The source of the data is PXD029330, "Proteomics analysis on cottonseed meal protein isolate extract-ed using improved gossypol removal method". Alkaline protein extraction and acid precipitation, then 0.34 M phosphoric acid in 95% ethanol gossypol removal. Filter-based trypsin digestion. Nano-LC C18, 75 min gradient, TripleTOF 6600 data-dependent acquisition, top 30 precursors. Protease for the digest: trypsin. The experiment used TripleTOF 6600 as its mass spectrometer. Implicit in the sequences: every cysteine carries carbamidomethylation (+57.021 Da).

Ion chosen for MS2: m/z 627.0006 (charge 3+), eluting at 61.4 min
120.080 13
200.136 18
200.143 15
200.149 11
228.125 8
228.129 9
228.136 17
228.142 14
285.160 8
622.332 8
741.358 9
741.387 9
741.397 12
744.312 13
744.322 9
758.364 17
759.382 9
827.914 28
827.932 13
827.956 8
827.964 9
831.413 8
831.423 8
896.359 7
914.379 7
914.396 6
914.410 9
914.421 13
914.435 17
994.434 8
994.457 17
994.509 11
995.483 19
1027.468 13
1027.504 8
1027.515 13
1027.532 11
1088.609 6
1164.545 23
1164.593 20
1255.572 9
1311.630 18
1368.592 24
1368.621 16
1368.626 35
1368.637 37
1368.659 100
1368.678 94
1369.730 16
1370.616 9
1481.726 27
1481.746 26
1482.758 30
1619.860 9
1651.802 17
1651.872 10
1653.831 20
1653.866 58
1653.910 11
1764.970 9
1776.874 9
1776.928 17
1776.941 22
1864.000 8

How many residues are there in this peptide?
17 amino acid residues.

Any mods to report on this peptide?
The answer is no.

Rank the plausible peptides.
- NLGLLGFGLYNGQDNKR 99%

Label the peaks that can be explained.
1368.659: y12
1482.758: y13 iso1
1481.746: y13
1164.593: y10
200.136: a2
1311.630: y11
228.136: b2
994.457: y8
120.080: immonium F
1651.872: y15
741.387: y13 2+
1764.970: y16
285.160: b3
831.413: y7

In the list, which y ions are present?
y7, y8, y10, y11, y12, y13, y15 and y16.

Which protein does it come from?
Vicilin GC72-A (LOC107928550, A0A1U8LQ34), residues 524 to 540; it is shared, with other genes numbering 1.

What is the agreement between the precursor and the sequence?
Theoretical m/z = 626.9989, thus error = +2.8 ppm.